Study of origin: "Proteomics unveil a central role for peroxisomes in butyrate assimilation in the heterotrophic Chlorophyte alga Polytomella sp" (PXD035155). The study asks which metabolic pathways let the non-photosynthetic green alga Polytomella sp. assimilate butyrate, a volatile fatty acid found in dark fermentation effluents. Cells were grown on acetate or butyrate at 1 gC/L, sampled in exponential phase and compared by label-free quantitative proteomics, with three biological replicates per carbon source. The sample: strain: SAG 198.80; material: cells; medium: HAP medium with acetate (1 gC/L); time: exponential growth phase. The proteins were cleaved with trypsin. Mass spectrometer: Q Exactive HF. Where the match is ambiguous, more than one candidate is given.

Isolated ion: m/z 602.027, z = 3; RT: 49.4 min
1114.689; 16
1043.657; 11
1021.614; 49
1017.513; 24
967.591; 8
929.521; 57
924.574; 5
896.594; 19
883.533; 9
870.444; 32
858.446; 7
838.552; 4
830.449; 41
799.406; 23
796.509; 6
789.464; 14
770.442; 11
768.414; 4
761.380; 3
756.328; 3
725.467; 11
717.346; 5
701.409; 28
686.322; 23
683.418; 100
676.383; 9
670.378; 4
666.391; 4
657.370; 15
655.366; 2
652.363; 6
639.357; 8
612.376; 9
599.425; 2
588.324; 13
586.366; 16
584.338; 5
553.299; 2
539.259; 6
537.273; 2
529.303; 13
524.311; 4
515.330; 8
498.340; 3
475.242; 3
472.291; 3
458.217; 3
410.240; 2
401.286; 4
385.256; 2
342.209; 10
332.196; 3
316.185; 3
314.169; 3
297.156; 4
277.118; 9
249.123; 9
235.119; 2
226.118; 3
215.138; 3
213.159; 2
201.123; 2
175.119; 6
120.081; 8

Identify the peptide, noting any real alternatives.
VLEIQSLPGALPAQLVR
Probability: 0.99
Other possibilities: none

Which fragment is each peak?
175.119: y1
213.159: b2
226.118: internal PGA
297.156: internal PAQ
410.240: internal LPAQ
515.330: y4
586.366: y5
652.363: b6-H2O
666.391: y6-NH3
670.378: b6
683.418: y6
796.509: y7
1021.614: y10